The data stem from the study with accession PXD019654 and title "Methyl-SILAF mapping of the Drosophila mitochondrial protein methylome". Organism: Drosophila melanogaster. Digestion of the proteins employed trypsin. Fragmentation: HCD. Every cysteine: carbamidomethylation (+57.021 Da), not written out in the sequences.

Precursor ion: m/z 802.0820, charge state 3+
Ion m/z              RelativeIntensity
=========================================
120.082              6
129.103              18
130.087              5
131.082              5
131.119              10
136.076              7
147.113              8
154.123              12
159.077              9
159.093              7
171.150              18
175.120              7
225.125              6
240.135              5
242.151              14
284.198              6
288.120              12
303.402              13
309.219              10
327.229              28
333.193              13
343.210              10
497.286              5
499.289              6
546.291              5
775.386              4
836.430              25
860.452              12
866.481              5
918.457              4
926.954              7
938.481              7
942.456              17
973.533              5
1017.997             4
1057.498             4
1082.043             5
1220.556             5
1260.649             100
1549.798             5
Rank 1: LQKEAGNNPSEEQLKEYIWK 0.90
Molecular formula: C107H166N28O35; Error: +7.1 ppm; Matched intensity: 23%; Bonds covered: 7 of 19; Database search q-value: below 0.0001; Neutral mass: 2403.224 Da; Order not fixed by the main ion series: L1-Q2, A5-N8, P9-L14, K15-I18
Assigned peaks: 129.103 -> y1-H2O; 130.087 -> y1-NH3; 136.076 -> Y immonium; 147.113 -> y1; 159.093 -> W immonium; 225.125 -> b2-NH3; 242.151 -> b2; 333.193 -> y2; 499.289 -> b4; 866.481 -> y6; 1017.997 -> y17^2; 1082.043 -> y18^2; 1549.798 -> y12